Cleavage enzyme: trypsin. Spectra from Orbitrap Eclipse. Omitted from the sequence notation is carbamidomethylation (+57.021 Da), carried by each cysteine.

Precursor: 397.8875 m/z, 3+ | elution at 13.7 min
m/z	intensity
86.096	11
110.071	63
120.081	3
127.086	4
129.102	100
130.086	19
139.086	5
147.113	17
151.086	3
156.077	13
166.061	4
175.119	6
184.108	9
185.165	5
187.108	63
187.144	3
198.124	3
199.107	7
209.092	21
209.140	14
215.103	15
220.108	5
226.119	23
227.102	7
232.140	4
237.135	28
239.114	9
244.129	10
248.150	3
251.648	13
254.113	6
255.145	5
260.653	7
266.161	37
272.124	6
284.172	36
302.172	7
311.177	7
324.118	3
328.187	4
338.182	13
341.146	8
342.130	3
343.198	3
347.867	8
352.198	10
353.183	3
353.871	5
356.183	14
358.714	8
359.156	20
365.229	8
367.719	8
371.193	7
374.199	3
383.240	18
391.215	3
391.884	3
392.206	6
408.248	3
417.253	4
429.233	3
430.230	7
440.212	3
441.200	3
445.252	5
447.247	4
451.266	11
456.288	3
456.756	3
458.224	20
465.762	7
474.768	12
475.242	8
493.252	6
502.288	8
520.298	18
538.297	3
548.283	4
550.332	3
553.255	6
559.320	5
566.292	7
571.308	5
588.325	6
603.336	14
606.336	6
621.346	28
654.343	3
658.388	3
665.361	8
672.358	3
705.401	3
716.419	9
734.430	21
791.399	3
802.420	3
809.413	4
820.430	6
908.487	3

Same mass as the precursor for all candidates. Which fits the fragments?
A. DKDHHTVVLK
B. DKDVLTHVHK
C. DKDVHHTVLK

Option B. Count of matched b and y ions: 5 for A, 18 for B and 8 for C.

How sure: 99%
Matched peaks: 129.102 [y1-H2O], 187.108 [int(DV-CO)], 110.071 [immonium H], 266.161 [y2-H2O], 284.172 [y2], 621.346 [y5], 237.135 [int(HV)], 226.119 [b2-H2O], 734.430 [y6], 458.224 [b4], 359.156 [b3], 130.086 [y1-NH3], 383.240 [y3], 520.298 [y4], 147.113 [y1], 215.103 [int(DV)], 209.140 [int(HV-CO)], 603.336 [y5-H2O], 338.182 [int(THV)], 474.768 [y8++], 86.096 [immonium L/I], 451.266 [int(VLTH)], 244.129 [b2], 352.198 [int(LTH)], 716.419 [y6-H2O], 239.114 [int(TH)], 358.714 [y6-H2O++], 365.229 [y3-H2O], 367.719 [y6++], 475.242 [int(THVH)], 502.288 [y4-H2O], 341.146 [b3-H2O], 302.172 [y5-H2O++], 311.177 [y5++], 465.762 [y8-H2O++], 227.102 [b2-NH3], 430.230 [a4], 260.653 [y4++], 571.308 [b5], 417.253 [y7++], 809.413 [b7], 328.187 [int(DVL)], 343.198 [int(KDV)], 391.884 [precursor-H2O+++], 429.233 [int(DVLT)], 908.487 [b8], 440.212 [b4-H2O], 441.200 [b4-NH3], 654.343 [b6-H2O], 408.248 [y7-H2O++], 342.130 [b3-NH3], 672.358 [b6], 791.399 [b7-H2O]